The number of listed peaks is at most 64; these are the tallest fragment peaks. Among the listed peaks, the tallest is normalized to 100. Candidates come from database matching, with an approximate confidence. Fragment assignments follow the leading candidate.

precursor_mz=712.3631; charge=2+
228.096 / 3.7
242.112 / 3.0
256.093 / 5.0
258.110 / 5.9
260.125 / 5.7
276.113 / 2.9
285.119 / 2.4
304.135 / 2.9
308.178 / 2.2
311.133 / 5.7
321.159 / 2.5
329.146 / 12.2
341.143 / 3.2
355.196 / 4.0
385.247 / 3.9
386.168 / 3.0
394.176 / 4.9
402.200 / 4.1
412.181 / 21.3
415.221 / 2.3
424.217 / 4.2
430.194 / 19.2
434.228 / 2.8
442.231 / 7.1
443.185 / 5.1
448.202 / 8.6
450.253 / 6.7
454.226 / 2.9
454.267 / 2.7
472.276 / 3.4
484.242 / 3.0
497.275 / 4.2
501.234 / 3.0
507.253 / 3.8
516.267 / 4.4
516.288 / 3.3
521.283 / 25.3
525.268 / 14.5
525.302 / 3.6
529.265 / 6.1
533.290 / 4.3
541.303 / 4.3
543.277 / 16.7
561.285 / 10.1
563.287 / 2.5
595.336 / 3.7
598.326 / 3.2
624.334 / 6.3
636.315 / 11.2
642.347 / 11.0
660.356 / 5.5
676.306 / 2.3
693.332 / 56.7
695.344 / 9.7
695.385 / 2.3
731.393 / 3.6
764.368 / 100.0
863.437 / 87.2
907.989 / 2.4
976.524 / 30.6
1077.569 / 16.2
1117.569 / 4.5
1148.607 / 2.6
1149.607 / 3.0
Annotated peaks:
- 242.112: internal SAT-H2O
- 258.110: b3-H2O
- 260.125: internal SAT
- 329.146: b4-H2O
- 385.247: internal ATLV
- 430.194: b5-H2O
- 448.202: b5
- 521.283: y5
- 533.290: a6
- 543.277: b6-H2O
- 561.285: b6
- 636.315: y6
- 642.347: b7-H2O
- 660.356: b7
- 676.306: y7-NH3
- 693.332: y7
- 731.393: b8
- 764.368: y8
- 863.437: y9
- 976.524: y10
- 1077.569: y11
- 1148.607: y12
- 1149.607: y12 isotope
Best hit: TSSATLVAGDAGAFR
Match probability: 0.99
Mods: none
Theoretical neutral mass: 1422.7103 Da
Precursor mass error: +0.9 ppm
Cleavages seen: 8 of 14
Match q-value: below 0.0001
From protein: Isoleucine--tRNA ligase (ileS, Q9AAA5)
Residues: 901-915
Measured neutral mass: 1422.712 Da

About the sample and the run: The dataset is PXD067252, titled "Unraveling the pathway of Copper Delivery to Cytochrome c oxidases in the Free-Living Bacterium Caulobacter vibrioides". Biological source: Caulobacter vibrioides NA1000. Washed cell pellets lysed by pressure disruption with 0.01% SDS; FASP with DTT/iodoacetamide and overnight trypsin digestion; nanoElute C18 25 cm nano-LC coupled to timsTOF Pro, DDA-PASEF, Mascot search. Recorded for this sample: strain: NA1000; material: whole cells. Digestion of the proteins employed trypsin. The peptides were measured on timsTOF Pro.